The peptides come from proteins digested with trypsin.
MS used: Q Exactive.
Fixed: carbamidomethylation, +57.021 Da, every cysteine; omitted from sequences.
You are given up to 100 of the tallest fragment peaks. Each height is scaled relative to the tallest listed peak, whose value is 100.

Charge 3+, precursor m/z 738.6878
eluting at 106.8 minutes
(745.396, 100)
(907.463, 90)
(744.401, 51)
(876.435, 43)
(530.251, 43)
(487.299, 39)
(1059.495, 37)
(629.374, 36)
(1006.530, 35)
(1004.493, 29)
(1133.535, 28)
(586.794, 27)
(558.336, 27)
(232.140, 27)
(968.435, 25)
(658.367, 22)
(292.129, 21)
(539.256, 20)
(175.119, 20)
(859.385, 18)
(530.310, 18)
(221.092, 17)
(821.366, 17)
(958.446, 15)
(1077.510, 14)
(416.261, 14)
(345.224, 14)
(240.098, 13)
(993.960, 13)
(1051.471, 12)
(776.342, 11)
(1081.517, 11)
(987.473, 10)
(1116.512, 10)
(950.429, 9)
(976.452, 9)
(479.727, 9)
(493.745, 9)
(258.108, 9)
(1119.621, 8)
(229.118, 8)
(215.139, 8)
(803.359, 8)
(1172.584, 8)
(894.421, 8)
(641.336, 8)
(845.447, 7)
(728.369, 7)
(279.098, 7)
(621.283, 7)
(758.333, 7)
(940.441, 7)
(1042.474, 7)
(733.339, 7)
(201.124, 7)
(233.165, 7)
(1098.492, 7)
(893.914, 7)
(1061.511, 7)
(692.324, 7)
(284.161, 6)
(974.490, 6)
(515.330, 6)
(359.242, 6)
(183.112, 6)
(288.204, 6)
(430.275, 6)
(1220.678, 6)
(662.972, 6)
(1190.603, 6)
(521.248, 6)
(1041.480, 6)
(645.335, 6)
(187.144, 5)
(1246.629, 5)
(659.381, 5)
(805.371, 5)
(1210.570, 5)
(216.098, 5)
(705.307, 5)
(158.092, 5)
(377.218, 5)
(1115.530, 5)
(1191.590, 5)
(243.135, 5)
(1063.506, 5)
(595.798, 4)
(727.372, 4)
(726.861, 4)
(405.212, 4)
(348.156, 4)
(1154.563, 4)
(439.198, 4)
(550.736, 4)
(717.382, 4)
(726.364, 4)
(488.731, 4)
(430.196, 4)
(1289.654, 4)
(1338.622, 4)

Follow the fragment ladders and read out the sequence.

The precursor at m/z 738.6878 with charge 3+ has a neutral mass of 2213.042 Da.

y ladder as read from the C-terminus, with water plus a proton (19.018) as the base:
y1 175.119: +156.101 = R
y2 232.140: +57.021 = G
y3 345.224: +113.084 = L/I
y4 416.261: +71.037 = A
y6 658.367: +242.106 = a gap that fits N + Q (order open)
y7 745.396: +87.029 = S
y8 876.435: +131.039 = M
y9 1004.493: +128.058 = Q
y10 1133.535: +129.042 = E
y11 1246.629: +113.094 = L/I
MH+ minus the last y ion: 967.42 = unidentified residues

The b ions, taken from the N-terminus, build up from a proton (1.007):
b2 221.092: +220.085 = a gap that fits G + Y (order open)
b3 292.129: +71.037 = A
b4 405.212: +113.083 = L/I
b6 621.283: +216.071 = a gap that fits D + T, or E + S (order open)
b7 692.324: +71.041 = A
b8 821.366: +129.042 = E
b9 968.435: +147.069 = F
b10 1081.517: +113.082 = L/I
b11 1210.570: +129.053 = E
b12 1338.622: +128.052 = Q

These singly charged ions give only part of the sequence: [220.085 Da]AL[216.071 Da]AEFLEQMS[242.106 Da]ALGR. I and L are not distinguished.

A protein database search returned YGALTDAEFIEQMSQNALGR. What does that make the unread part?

The gap of 220.085 is YG, calculated 220.085.
The gap of 216.071 is TD, calculated 216.075.
The gap of 242.106 is QN, calculated 242.102.
Its calculated mass is 2213.042 Da, and the precursor gives 2213.042.

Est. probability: 0.99
Peak assignments:
m/z 175.119: y1
m/z 232.140: y2
m/z 345.224: y3
m/z 416.261: y4
m/z 658.367: y6
m/z 745.396: y7
m/z 876.435: y8
m/z 1004.493: y9
m/z 1133.535: y10
m/z 1246.629: y11
m/z 221.092: b2
m/z 292.129: b3
m/z 405.212: b4
m/z 621.283: b6
m/z 692.324: b7
m/z 821.366: b8
m/z 968.435: b9
m/z 1081.517: b10
m/z 1210.570: b11
m/z 1338.622: b12
m/z 158.092: y1-NH3
m/z 641.336: y6-NH3
m/z 728.369: y7-NH3
m/z 987.473: y9-NH3
m/z 493.745: y9-H2O++
m/z 1115.530: y10-H2O
m/z 1116.512: y10-NH3
m/z 803.359: b8-H2O
m/z 950.429: b9-H2O
m/z 1063.506: b10-H2O
m/z 377.218: a4
m/z 940.441: a9
m/z 348.156: internal AEF